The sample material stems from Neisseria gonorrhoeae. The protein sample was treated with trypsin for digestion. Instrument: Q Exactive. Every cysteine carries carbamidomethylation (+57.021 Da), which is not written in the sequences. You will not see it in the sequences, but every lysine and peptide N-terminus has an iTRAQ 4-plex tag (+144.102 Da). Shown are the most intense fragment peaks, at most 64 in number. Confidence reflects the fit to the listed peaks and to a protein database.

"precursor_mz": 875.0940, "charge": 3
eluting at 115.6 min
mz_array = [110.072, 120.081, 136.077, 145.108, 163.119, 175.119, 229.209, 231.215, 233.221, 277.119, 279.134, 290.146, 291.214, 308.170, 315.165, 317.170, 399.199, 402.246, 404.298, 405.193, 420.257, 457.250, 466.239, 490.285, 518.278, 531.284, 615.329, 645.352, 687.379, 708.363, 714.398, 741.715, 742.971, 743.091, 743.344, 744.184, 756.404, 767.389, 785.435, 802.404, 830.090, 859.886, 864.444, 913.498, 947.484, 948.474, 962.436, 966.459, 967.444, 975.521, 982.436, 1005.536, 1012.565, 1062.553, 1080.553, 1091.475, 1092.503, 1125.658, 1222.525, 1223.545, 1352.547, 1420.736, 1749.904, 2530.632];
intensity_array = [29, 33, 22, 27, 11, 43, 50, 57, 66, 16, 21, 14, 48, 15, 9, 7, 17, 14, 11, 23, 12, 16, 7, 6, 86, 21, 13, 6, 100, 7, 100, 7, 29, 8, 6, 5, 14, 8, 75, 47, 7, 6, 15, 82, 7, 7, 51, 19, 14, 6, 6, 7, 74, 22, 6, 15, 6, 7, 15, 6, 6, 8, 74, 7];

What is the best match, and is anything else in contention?
MELPVAQVLFEMECN[+0.9840]GVQIDR
Estimated probability: 99%
Alternative assignments: none close

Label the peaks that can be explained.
[(120.08, "immonium F"), (145.11, "tag ion"), (175.12, "y1"), (277.12, "FE internal"), (290.15, "y2"), (405.19, "b2"), (490.29, "a3"), (518.28, "b3"), (531.28, "y4"), (615.33, "b4"), (687.38, "y6"), (714.40, "b5"), (785.44, "b6"), (802.40, "y7"), (913.50, "b7"), (962.44, "y8"), (1012.57, "b8"), (1091.48, "y9"), (1222.53, "y10")]

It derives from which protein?
DNA polymerase I (polA, A0AB74E8S3), residues 528 to 548.

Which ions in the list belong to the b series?
b2, b3, b4, b5, b6, b7 and b8.